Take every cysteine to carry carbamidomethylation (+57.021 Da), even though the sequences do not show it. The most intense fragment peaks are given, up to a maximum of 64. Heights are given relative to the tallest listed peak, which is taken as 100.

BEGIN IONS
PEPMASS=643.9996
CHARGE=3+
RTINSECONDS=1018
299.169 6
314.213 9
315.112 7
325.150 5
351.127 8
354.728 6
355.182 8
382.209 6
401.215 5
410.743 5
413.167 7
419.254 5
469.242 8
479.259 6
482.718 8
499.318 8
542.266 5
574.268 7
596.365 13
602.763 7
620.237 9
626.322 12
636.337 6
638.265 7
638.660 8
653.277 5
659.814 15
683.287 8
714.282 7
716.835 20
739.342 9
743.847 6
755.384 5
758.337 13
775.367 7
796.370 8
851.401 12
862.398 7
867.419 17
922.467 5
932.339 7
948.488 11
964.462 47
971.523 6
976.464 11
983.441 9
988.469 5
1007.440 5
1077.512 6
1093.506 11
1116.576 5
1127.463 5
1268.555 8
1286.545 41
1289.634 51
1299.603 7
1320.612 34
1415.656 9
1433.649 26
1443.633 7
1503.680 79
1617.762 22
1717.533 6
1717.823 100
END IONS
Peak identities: [(739.342, "y6"), (796.370, "y7"), (867.419, "y8"), (964.462, "y9"), (1093.506, "y10"), (659.814, "y12 2+"), (716.835, "y13 2+"), (1503.680, "y14"), (1717.823, "y16"), (314.213, "b3"), (602.763, "y11-NH3 2+"), (1415.656, "y13-NH3"), (743.847, "y14-NH3 2+")]
Sequence: LVTIANPQEPAGPNTDHR
Chance of being right: 0.99
Modifications: none; Chemical formula: C82H132N26O28; Mass error: +3.4 ppm; Explained intensity: 40%; Bond coverage: 10 of 17; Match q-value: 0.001; Observed mass: 1928.977 Da

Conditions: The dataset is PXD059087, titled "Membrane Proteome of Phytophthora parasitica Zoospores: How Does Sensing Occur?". Origin (species): Phytophthora nicotianae. The sample: material: zoospore cell body membrane fraction; time: zoospore stage; medium: V8 liquid medium, then 2% water agar for 7 days, zoospores released in water; extract: membrane-enriched (Mem-PER), SDS-PAGE gel band in-gel tryptic digest. Cleaved with trypsin. The measurements were made on timsTOF Pro.